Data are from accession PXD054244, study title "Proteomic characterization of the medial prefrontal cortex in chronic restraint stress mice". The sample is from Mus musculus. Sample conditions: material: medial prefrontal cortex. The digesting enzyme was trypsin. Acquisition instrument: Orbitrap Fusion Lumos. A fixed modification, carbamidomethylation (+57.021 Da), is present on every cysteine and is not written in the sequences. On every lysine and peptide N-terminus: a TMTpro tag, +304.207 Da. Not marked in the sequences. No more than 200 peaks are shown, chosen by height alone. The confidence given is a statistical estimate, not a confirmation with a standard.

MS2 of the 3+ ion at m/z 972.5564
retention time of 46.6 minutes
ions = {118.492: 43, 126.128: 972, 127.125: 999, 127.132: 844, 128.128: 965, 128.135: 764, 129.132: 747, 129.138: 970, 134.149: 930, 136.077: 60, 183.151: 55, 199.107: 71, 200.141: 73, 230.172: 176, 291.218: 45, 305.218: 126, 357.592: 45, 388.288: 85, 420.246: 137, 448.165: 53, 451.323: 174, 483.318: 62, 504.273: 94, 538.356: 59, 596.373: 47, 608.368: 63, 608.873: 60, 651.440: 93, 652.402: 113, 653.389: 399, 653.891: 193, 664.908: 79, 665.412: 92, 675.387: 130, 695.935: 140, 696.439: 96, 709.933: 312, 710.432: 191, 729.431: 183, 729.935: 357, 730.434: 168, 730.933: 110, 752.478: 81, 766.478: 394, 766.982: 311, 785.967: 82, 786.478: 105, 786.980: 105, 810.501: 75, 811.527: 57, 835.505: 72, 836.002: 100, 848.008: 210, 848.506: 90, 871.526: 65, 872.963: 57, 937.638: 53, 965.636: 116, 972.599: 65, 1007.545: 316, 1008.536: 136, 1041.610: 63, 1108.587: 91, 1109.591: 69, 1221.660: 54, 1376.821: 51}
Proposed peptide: DLKPENLLYLTPEENSK - firm, 99%
Modified residues: only the fixed ones; Molecular formula: C113[13C]21H218N24[15N]6O40; Calculated mass: 2914.6473 Da; Matched intensity: 77%; Species: Mus musculus; Precursor neutral mass: 2914.647 Da; Order not shown by the fragments: L2-K3, P4-E5, P12-E14
Assigned peaks: reporter at 127.125; reporter at 126.128; reporter at 129.138; reporter at 128.128; reporter at 134.149; reporter at 127.132; reporter at 128.135; reporter at 129.132; b6^2+ at 653.389; b8^2+ at 766.478; y6 at 1007.545; b7^2+ at 709.933; b8^2+ isotope at 766.982; b9^2+ at 848.008; b6^2+ isotope at 653.891; b7^2+ isotope at 710.432; y1 at 451.323; b1 at 420.246; tag ion at 305.218; b3 at 965.636; y3 at 652.402; y6^2+ at 504.273; y7 at 1108.587; b9^2+ isotope at 848.506; internal TP at 199.107; y7 isotope at 1109.591; b3^2+ at 483.318; immonium Y at 136.077; y2 at 538.356; y8 at 1221.660; a3 at 937.638; b5^2+ at 596.373